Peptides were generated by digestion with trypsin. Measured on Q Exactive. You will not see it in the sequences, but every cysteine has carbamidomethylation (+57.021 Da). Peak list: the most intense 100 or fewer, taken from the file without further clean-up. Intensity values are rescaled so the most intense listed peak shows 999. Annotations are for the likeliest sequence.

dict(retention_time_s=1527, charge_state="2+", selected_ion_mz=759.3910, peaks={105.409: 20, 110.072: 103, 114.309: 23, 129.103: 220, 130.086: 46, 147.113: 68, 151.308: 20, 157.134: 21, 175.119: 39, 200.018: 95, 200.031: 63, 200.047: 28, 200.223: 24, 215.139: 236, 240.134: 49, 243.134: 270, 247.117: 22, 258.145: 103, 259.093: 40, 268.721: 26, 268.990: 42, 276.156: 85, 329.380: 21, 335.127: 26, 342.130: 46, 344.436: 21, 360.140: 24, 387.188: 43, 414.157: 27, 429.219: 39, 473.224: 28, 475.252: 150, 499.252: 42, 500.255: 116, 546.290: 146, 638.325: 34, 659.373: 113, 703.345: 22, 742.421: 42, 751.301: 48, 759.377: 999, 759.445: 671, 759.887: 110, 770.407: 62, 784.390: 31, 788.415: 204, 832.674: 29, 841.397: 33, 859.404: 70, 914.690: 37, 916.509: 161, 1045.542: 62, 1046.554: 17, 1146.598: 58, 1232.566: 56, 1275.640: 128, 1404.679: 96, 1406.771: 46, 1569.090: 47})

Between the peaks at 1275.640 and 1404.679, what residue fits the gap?
With a residue mass of 129.043, glutamate (E) matches the gap of 129.039.

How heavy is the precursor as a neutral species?
The neutral mass is 1516.767 Da, from (m/z − 1.00728) × 2.

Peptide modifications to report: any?
No modifications to list.

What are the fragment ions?
147.113 is y_1 | 276.156 is y_2 | 475.252 is y_4 | 546.290 is y_5 | 659.373 is y_6 | 788.415 is y_7 | 916.509 is y_8 | 1045.542 is y_9 | 1146.598 is y_10 | 1275.640 is y_11 | 638.325 is y_11^2 | 1404.679 is y_12 | 243.134 is b_2 | 473.224 is b_4 | 859.404 is b_7 | 129.103 is y_1-H2O | 130.086 is y_1-NH3 | 258.145 is y_2-H2O | 387.188 is y_3-NH3 | 770.407 is y_7-H2O | 841.397 is b_7-H2O | 215.139 is a_2 | 259.093 is internal EE | 342.130 is internal EET-H2O | 360.140 is internal EET | 1046.554 is y_9+i

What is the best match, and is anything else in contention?
- IEETEKEIAAQEK	confident

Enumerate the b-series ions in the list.
b2, b4 and b7.

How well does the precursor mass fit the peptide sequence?
Calculated m/z 759.3883 implies an error of +3.5 ppm.

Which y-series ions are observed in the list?
y1, y2, y4, y5, y6, y7, y8, y9, y10, y11 and y12.

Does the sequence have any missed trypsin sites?
1, on the C-terminal side of K6.